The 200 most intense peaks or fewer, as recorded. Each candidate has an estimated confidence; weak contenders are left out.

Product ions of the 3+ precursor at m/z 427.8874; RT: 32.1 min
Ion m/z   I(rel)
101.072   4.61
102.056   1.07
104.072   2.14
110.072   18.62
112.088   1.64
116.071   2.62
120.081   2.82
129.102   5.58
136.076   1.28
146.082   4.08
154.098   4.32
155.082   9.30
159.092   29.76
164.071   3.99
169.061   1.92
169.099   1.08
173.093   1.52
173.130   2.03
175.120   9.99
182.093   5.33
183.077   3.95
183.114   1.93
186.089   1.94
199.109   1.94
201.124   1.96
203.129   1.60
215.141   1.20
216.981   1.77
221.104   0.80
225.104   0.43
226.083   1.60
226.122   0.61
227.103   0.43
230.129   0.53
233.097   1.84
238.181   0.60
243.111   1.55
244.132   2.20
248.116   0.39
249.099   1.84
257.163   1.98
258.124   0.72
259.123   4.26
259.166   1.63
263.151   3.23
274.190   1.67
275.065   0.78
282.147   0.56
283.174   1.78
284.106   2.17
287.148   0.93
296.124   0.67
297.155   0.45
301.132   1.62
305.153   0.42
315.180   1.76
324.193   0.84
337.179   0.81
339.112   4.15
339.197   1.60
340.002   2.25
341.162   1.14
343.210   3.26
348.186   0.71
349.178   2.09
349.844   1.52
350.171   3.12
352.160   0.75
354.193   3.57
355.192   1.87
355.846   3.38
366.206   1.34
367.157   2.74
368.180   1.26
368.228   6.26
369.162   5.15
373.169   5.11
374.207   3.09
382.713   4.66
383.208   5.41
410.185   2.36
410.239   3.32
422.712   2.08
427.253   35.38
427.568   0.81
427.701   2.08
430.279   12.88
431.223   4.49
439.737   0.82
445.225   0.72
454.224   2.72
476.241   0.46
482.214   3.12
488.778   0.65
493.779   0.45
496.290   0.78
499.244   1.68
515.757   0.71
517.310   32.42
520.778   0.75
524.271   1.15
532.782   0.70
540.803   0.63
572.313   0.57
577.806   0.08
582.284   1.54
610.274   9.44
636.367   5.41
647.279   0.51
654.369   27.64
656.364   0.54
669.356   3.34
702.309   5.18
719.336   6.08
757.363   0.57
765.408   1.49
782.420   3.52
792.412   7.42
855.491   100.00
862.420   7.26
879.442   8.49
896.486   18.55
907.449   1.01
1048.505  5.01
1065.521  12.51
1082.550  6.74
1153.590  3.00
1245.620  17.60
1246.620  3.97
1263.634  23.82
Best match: QAWNQHSGVVR
Chance of being right: 99%
Modifications: none
Elemental formula: C55H84N20O16
Calculated monoisotopic mass: 1280.6374 Da
Precursor error: +2.3 ppm
Matched intensity: 36%
Backbone bonds with an ion: 8 of 10
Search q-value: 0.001
Protein: Double-stranded RNA-specific adenosine deaminase (ADAR, P55265)
Neutral mass: 1280.640 Da
Identified fragments: a1 (101.072) | H immonium (110.072) | R-NH3 immonium (112.088) | W immonium (159.092) | y1 (175.120) | b2-H2O (182.093) | b2-NH3 (183.077) | internal SGV-H2O (226.122) | internal AW-CO (230.129) | internal NQ (243.111) | internal SGV (244.132) | y2-NH3 (257.163) | internal AW (258.124) | y2 (274.190) | internal WN (301.132) | b3-NH3 (369.162) | y7-H2O^2 (382.713) | y7-NH3^2 (383.208) | y4 (430.279) | y8-H2O^2 (439.737) | b4-H2O (482.214) | y5 (517.310) | b5-H2O (610.274) | y6-H2O (636.367) | y6 (654.369) | y7-NH3 (765.408) | y7 (782.420) | y8-NH3 (879.442) | y9-NH3 (1065.521) | y9 (1082.550) | y10 (1153.590)

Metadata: The sample was taken from Homo sapiens. The sample: extract: MHC class I immunoprecipitated peptides. Digestion enzyme: none used. Instrument: orbitrap.